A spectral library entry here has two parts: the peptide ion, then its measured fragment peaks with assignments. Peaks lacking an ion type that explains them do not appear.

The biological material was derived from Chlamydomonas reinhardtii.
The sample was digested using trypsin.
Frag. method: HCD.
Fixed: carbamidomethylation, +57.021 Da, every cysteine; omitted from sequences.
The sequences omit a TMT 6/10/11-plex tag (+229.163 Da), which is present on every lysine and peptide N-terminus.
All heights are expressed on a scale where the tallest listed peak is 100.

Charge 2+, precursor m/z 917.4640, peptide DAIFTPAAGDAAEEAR
x:112.087, rel_int:4, id:Imm-R-17
x:158.092, rel_int:10, id:y1-17
x:169.096, rel_int:5, id:internal PA
x:175.118, rel_int:32, id:y1
x:201.086, rel_int:4, id:internal AE
x:229.128, rel_int:8, id:y2-17
x:230.169, rel_int:38, id:cleaved tag
x:240.133, rel_int:5, id:internal PAA
x:246.155, rel_int:43, id:y2
x:315.129, rel_int:3, id:internal AAGD
x:330.128, rel_int:3, id:internal AEE
x:345.195, rel_int:61, id:b1
x:375.197, rel_int:18, id:y3
x:388.238, rel_int:32, id:a2
x:412.181, rel_int:15, id:internal PAAGD
x:416.232, rel_int:100, id:b2
x:483.217, rel_int:4, id:internal PAAGDA
x:501.321, rel_int:30, id:a3
x:529.316, rel_int:92, id:b3
x:575.276, rel_int:5, id:y5
x:646.312, rel_int:99, id:y6
x:648.389, rel_int:15, id:a4
x:676.384, rel_int:67, id:b4
x:749.435, rel_int:13, id:a5
x:759.420, rel_int:17, id:b5-18
x:761.339, rel_int:4, id:y7
x:777.431, rel_int:55, id:b5
x:818.361, rel_int:8, id:y8
x:889.397, rel_int:9, id:y9
x:908.454, rel_int:8, id:prec-18^2+
x:945.520, rel_int:10, id:b7
x:960.433, rel_int:7, id:y10
x:1016.559, rel_int:6, id:b8
x:1040.458, rel_int:6, id:y11-17
x:1057.486, rel_int:84, id:y11
x:1140.521, rel_int:4, id:y12-18
x:1158.534, rel_int:26, id:y12
x:1188.606, rel_int:12, id:b10
x:1259.642, rel_int:3, id:b11
x:1305.601, rel_int:50, id:y13
x:1418.686, rel_int:15, id:y14
x:1489.722, rel_int:29, id:y15
Match confidence: 99%

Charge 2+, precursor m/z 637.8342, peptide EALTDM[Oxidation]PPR
x:112.087, rel_int:2, id:Imm-R-17
x:157.108, rel_int:2, id:y1-18
x:158.092, rel_int:2, id:y1-17
x:175.118, rel_int:13, id:y1
x:230.169, rel_int:23, id:cleaved tag
x:255.144, rel_int:7, id:y2-17
x:272.170, rel_int:2, id:y2
x:331.217, rel_int:11, id:a1
x:352.196, rel_int:24, id:y3-17
x:359.211, rel_int:19, id:b1
x:369.223, rel_int:15, id:y3
x:402.253, rel_int:5, id:a2
x:430.248, rel_int:19, id:b2
x:452.260, rel_int:100, id:y4-64
x:515.336, rel_int:5, id:a3
x:516.258, rel_int:15, id:y4
x:543.332, rel_int:17, id:b3
x:567.286, rel_int:1, id:y5-64
x:605.833, rel_int:84, id:prec-64^2+
x:644.382, rel_int:8, id:b4
x:668.333, rel_int:2, id:y6-64
x:731.412, rel_int:9, id:a5
x:741.395, rel_int:3, id:b5-18
x:759.406, rel_int:96, id:b5
x:781.414, rel_int:2, id:y7-64
x:842.440, rel_int:15, id:b6-64
x:852.454, rel_int:14, id:y8-64
x:906.443, rel_int:3, id:b6
x:916.454, rel_int:1, id:y8
Match confidence: 99%